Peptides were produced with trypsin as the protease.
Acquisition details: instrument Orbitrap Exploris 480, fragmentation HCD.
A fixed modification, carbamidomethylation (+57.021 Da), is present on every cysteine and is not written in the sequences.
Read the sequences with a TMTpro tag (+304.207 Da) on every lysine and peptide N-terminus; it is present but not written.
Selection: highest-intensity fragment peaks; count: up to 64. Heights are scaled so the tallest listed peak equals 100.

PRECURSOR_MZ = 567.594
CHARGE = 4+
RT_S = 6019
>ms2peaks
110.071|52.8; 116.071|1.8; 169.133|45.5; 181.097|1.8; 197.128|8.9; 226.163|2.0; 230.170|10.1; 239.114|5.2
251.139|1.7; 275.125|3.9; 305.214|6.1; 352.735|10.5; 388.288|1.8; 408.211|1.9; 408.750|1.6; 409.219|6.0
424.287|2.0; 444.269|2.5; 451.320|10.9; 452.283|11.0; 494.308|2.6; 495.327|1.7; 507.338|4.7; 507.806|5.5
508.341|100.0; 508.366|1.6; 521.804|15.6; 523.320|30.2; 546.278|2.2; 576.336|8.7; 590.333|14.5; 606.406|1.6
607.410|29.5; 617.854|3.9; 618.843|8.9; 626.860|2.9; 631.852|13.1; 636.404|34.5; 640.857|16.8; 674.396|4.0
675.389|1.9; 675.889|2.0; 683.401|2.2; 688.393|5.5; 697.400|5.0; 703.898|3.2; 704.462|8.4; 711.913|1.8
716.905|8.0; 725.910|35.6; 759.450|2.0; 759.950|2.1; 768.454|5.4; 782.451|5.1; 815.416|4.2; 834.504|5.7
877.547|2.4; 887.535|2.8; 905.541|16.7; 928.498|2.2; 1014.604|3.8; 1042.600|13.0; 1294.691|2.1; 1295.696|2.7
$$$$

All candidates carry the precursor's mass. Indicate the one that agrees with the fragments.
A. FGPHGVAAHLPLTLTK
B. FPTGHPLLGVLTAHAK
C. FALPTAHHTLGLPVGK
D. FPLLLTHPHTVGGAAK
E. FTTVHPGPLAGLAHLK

Answer: C (FALPTAHHTLGLPVGK).

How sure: confident, 99%
Ion assignments: 110.07 [H immonium], 169.13 [internal PV-CO], 197.13 [internal PV], 226.16 [y1++], 239.11 [internal HT], 275.13 [internal HH], 305.21 [cleaved tag], 352.74 [y4++], 409.22 [internal HTLG], 424.29 [a1], 451.32 [y1], 452.28 [b1], 495.33 [a2], 508.34 [y2], 521.80 [b7++], 523.32 [b2], 590.33 [b8++], 607.41 [y3], 631.85 [b9-H2O++], 636.40 [b3], 640.86 [b9++], 688.39 [b10-H2O++], 697.40 [b10++], 704.46 [y4], 716.91 [b11-H2O++], 725.91 [b11++], 782.45 [b12++], 834.50 [b5], 877.55 [a6], 887.54 [b6-H2O], 905.54 [b6], 1014.60 [a7], 1042.60 [b7]